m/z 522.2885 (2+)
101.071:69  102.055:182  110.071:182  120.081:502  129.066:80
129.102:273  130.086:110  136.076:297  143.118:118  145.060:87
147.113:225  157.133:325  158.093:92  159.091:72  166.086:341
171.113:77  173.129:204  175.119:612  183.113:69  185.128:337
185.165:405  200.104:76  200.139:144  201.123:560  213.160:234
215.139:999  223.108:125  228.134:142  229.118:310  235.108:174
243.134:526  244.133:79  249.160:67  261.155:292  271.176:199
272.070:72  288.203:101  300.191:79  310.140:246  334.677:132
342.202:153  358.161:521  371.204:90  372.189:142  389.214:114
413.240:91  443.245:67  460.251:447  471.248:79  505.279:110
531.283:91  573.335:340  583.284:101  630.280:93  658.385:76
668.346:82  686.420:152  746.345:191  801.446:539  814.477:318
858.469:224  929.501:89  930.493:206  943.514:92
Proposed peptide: EIDLDVALR
ID confidence: moderate, 75%
Other possibilities: IEDLDVALR - very weak, 10%
The peaks leave doubt about the order of one residue pair.
Measured neutral mass: 1042.562 Da
Explained peaks under the best match:
- y1, 175.119
- y2, 288.203
- y5, 573.335
- y6, 686.420
- y7, 801.446
- b2, 243.134
- b3, 358.161
- b4, 471.248
- y1-NH3, 158.093
- y2-NH3, 271.176
- a1, 102.055
- a2, 215.139
- int. IDL, 342.202

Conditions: Organism of origin: Homo sapiens. Experimental condition: strain: HEK293T; material: cell lysate; extract: anti-FLAG immunoprecipitate, 3×FLAG peptide eluate; time: 48 h after transfection. Enzyme used for proteolysis: trypsin. Acquisition: HCD on Q Exactive HF.